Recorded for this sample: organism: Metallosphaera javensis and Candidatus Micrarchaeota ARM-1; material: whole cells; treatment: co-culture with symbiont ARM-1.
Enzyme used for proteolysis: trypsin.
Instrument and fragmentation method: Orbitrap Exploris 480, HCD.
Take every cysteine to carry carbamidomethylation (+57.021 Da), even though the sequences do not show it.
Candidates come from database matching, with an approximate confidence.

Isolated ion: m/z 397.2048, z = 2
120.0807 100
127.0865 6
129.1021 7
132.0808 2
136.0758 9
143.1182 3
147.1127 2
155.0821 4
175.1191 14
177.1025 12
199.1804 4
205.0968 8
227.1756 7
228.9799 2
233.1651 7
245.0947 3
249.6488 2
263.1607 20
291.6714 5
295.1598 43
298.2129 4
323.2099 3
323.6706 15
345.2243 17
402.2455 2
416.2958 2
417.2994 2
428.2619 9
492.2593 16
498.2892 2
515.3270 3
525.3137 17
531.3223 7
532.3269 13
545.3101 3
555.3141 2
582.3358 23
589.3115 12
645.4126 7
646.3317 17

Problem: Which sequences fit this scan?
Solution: FGPM(ox)GIR
Conf.: 0.99

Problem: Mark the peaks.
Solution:
Imm-F: 120.0807
int(GP-CO): 127.0865
int(GP): 155.0821
y1+: 175.1191
a2+: 177.1025
b2+: 205.0968
int(PM(ox)): 245.0947
y5-CH4SO++: 263.1607
y6-CH4SO++: 291.6714
y5++: 295.1598
y6++: 323.6706
y3+: 345.2243
y4-CH4SO+: 428.2619
y4+: 492.2593
y5-CH4SO+: 525.3137
y6-CH4SO+: 582.3358
y5+: 589.3115
y6+: 646.3317

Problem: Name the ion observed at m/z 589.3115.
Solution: Assignment for m/z 589.3115: y5+, i.e. the last 5 residues (PMGIR), charge 1+.

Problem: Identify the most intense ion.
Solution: The peak at m/z 120.0807 comes from Imm-F, that is, the immonium ion of phenylalanine.